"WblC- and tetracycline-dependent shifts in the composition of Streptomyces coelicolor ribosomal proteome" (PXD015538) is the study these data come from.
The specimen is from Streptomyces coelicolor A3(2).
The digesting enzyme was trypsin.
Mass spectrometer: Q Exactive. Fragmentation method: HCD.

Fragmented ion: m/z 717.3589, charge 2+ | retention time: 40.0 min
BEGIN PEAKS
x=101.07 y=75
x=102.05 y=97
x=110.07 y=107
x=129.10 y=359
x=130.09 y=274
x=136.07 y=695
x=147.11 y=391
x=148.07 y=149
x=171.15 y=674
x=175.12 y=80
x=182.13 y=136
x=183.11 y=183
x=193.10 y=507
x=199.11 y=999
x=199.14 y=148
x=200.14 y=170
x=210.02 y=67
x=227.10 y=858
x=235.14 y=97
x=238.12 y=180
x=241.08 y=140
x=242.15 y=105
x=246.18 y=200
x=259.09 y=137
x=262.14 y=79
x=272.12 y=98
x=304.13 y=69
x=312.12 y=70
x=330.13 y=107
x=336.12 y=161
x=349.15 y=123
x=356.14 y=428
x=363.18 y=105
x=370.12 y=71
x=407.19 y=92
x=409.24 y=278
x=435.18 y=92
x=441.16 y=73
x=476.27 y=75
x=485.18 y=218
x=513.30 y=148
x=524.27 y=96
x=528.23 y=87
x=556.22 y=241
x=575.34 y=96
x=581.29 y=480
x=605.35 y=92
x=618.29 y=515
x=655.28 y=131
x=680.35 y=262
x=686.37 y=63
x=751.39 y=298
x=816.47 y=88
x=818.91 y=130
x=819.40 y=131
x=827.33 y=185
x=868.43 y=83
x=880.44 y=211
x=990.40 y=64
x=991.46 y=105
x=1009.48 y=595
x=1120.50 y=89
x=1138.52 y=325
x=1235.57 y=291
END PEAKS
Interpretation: VVPEEEAVGDYVK, high, 99%
Mods: none | Mass error: -3.7 ppm | Explained intensity: 73% | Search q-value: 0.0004 | Protein: Dihydroorotate dehydrogenase (quinone) (pyrD, Q9KXR7) | Location: 152-164 | Measured neutral mass: 1432.703 Da | Order taken from the database: none
Labelled peaks:
BEGIN PEAKS
x=101.07 y=75 [none]
x=102.05 y=97 [Imm-E]
x=110.07 y=107 [none]
x=129.10 y=359 [y1-H2O]
x=130.09 y=274 [y1-NH3]
x=136.07 y=695 [Imm-Y]
x=147.11 y=391 [y1]
x=148.07 y=149 [none]
x=171.15 y=674 [a2]
x=175.12 y=80 [none]
x=182.13 y=136 [none]
x=183.11 y=183 [none]
x=193.10 y=507 [none]
x=199.11 y=999 [PE-CO internal]
x=199.14 y=148 [b2]
x=200.14 y=170 [none]
x=210.02 y=67 [none]
x=227.10 y=858 [PE internal]
x=235.14 y=97 [none]
x=238.12 y=180 [none]
x=241.08 y=140 [EE-H2O internal]
x=242.15 y=105 [none]
x=246.18 y=200 [y2]
x=259.09 y=137 [EE internal]
x=262.14 y=79 [none]
x=272.12 y=98 [VGD internal]
x=304.13 y=69 [none]
x=312.12 y=70 [EEA-H2O internal]
x=330.13 y=107 [EEA internal]
x=336.12 y=161 [GDY internal]
x=349.15 y=123 [none]
x=356.14 y=428 [PEE internal]
x=363.18 y=105 [none]
x=370.12 y=71 [none]
x=407.19 y=92 [none]
x=409.24 y=278 [y3]
x=435.18 y=92 [VGDY internal]
x=441.16 y=73 [none]
x=476.27 y=75 [none]
x=485.18 y=218 [PEEE internal]
x=513.30 y=148 [none]
x=524.27 y=96 [y4]
x=528.23 y=87 [none]
x=556.22 y=241 [PEEEA internal]
x=575.34 y=96 [none]
x=581.29 y=480 [y5]
x=605.35 y=92 [none]
x=618.29 y=515 [y11²⁺]
x=655.28 y=131 [PEEEAV internal]
x=680.35 y=262 [y6]
x=686.37 y=63 [none]
x=751.39 y=298 [y7]
x=816.47 y=88 [none]
x=818.91 y=130 [none]
x=819.40 y=131 [none]
x=827.33 y=185 [none]
x=868.43 y=83 [none]
x=880.44 y=211 [y8]
x=990.40 y=64 [none]
x=991.46 y=105 [y9-H2O]
x=1009.48 y=595 [y9]
x=1120.50 y=89 [y10-H2O]
x=1138.52 y=325 [y10]
x=1235.57 y=291 [y11]
END PEAKS